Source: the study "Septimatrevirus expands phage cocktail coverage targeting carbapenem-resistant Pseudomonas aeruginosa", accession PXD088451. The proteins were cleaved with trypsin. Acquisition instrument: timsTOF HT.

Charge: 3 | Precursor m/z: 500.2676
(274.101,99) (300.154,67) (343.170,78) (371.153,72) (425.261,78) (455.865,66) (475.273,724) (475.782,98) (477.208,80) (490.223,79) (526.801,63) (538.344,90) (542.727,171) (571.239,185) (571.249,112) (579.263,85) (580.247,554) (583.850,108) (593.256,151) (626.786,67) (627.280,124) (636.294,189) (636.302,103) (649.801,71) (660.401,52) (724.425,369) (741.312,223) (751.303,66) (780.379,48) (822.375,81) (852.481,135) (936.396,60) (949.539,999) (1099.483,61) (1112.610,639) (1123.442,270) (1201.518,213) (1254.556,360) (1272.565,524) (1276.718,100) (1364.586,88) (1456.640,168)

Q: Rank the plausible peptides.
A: SGEIYPQWLHIR (prob. 99%)

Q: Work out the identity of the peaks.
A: b3 at 274.101, int. GEI at 300.154, y3 at 425.261, y7++ at 475.273, y4 at 538.344, y5 at 724.425, y6 at 852.481, y7 at 949.539, y8 at 1112.610

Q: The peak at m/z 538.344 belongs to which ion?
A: The identity of the m/z 538.344 peak is y4: the last 4 residues (LHIR), charge 1+.